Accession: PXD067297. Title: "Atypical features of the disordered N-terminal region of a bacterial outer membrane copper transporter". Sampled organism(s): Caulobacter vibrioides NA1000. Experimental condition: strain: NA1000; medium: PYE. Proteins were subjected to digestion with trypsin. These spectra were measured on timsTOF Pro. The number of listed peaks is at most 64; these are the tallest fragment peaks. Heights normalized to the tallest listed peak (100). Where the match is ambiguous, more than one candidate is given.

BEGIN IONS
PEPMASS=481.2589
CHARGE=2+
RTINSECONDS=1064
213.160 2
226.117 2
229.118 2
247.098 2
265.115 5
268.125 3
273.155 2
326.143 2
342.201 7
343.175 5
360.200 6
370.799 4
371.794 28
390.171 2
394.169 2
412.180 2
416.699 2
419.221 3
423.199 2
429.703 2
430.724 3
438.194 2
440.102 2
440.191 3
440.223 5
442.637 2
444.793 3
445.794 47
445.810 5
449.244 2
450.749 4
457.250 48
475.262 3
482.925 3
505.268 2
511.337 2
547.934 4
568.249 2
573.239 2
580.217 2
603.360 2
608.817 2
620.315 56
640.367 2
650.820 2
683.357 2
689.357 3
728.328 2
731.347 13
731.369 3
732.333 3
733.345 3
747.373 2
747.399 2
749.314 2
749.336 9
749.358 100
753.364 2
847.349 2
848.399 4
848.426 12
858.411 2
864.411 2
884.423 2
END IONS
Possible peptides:
1) LVEYPQGR, confident
Modified residues: none
Bonds covered: 5 of 7
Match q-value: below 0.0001
Source protein: WbqC-like family protein (CCNA_02951, A0A0H3CBX5)
Residues: 201-208
Neutral mass: 960.503 Da
Labelled peaks: 749.358: y6; 620.315: y5; 457.250: y4; 731.347: y6-H2O; 848.426: y7; 342.201: b3; 360.200: y3; 440.223: y4-NH3; 343.175: y3-NH3; 732.333: y6-NH3; 226.117: int. PQ; 505.268: b4; 229.118: int. VE; 213.160: b2